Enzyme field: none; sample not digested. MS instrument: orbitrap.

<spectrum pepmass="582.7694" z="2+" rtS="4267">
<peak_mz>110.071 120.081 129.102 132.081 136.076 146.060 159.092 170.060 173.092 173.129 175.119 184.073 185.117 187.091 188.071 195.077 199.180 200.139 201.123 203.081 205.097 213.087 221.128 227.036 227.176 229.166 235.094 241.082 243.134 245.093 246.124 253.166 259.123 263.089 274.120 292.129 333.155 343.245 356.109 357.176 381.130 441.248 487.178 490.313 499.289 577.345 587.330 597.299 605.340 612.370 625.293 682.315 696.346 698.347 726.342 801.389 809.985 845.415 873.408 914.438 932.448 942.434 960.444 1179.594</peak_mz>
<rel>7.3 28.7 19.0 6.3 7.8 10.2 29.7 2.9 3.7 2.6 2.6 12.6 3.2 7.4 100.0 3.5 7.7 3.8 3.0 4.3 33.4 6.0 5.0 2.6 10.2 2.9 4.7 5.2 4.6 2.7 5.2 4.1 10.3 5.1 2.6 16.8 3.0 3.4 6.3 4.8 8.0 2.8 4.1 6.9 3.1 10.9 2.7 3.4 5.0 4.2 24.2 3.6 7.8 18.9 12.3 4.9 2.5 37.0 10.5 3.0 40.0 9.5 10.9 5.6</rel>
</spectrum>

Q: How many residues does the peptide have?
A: Its length is 9 residues.

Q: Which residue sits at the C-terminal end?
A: That is tryptophan (W).

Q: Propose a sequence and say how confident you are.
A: [Gln->pyro-Glu]-QEDLRTFSW
Est. probability: 99%

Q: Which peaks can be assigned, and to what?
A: 932.448 = a8, 845.415 = a7, 205.097 = y1, 159.092 = W immonium, 120.081 = F immonium, 625.293 = b5, 698.347 = a6, 292.129 = y2, 726.342 = b6, 960.444 = b8, 873.408 = b7, 942.434 = b8-18, 696.346 = y5, 356.109 = b3, 213.087 = a2, 241.082 = b2, 597.299 = a5, 274.120 = y2-18

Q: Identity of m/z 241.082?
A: What appears at m/z 241.082 is b2, namely the first 2 residues (QE), charge 1+.

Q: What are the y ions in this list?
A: y1, y2 and y5.

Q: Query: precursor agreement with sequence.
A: Error in ppm: -0.4 (calculated m/z 582.7696).

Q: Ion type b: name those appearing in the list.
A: b2, b3, b5, b6, b7 and b8.